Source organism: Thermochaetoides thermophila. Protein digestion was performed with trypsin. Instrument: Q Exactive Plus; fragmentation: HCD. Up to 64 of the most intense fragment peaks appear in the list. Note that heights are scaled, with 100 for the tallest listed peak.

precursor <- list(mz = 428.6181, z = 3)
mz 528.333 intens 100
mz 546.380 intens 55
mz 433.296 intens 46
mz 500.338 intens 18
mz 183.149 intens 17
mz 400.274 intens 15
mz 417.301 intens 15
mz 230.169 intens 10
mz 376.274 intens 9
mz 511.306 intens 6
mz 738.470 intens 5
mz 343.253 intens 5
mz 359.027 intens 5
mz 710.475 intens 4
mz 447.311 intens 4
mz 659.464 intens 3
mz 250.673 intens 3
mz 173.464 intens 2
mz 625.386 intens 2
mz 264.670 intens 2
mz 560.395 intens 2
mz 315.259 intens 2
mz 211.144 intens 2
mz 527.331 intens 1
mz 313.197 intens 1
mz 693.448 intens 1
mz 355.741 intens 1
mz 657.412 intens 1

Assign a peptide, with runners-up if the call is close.
[+229.1629]-LGQPILGK[+229.1629]
Match probability: 99%

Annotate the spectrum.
[(183.149, "int(PI-CO)"), (211.144, "int(PI)"), (230.169, "tag ion"), (315.259, "a1"), (343.253, "b1"), (376.274, "y1"), (400.274, "b2"), (433.296, "y2"), (500.338, "a3"), (511.306, "b3-NH3"), (528.333, "b3"), (546.380, "y3"), (625.386, "b4"), (659.464, "y4"), (710.475, "a5"), (738.470, "b5")]